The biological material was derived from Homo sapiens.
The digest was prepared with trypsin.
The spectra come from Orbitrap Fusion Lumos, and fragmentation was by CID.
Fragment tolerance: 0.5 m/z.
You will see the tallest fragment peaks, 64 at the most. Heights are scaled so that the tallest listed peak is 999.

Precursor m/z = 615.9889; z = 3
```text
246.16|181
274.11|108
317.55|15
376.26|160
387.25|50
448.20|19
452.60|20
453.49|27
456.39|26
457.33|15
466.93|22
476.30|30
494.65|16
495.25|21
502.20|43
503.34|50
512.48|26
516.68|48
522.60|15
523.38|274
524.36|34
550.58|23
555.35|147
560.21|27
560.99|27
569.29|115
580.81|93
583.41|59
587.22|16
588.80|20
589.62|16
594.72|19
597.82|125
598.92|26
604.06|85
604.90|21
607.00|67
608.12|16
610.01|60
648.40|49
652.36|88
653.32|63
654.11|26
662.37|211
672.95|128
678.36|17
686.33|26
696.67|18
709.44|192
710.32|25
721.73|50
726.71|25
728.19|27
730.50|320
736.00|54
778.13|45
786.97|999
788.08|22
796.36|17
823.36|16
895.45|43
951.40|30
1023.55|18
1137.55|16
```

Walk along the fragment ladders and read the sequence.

The precursor's neutral mass is 1844.945 Da, given m/z 615.9889 and charge 3+.

Beginning at water plus a proton (19.018), read the y ions from the C-terminus:
y1 376.26: +357.24 = K(+229.16)
y2 523.38: +147.12 = F
y3 652.36: +128.98 = E
y4 709.44: +57.08 = G
y5 895.45: +186.01 = W
y6 1023.55: +128.10 = Q
Remaining mass between the last y ion and MH+: 822.40 = a stretch that the mass alone does not identify

b series, read from the N-terminus, starting from a proton (1.007):
b2 274.11: +273.10 = a gap that could be C(+57.02) + L/I, or S + W
b3 387.25: +113.14 = L/I
b4 502.20: +114.95 = D
b6 686.33: +184.13 = a gap that could be A + L/I, or P + S
b8 951.40: +265.07 = a gap that could be H + Q
b9 1137.55: +186.15 = W

b 686.33 plus y 1023.55 differs from the neutral mass plus two protons by 137.08 = H

Reading, N- to C-terminus: [273.10]LD[184.13]HQWGEFK[+229.1629] (unresolved stretches are given as masses). Leu and Ile weigh the same, so both are written L.

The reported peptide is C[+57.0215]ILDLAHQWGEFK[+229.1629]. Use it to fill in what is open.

273.10 Da is C[+57.0215]I, whose residues add up to 273.115.
184.13 Da is LA, whose residues add up to 184.121.
Peptide mass: 1844.945 Da (calculated).

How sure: firm, 99%
Interpreted peaks:
mz,ion
246.16,a2
274.11,b2
376.26,y1
387.25,b3
476.30,b8^2
502.20,b4
512.48,y6^2
523.38,y2
524.36,y2+i
569.29,b9^2
580.81,y7^2
588.80,b10-H2O^2
597.82,b10^2
652.36,y3
662.37,b11^2
672.95,y9^2
686.33,b6
709.44,y4
710.32,y4+i
730.50,y10^2
736.00,b12^2
786.97,y11^2
895.45,y5
951.40,b8
1023.55,y6
1137.55,b9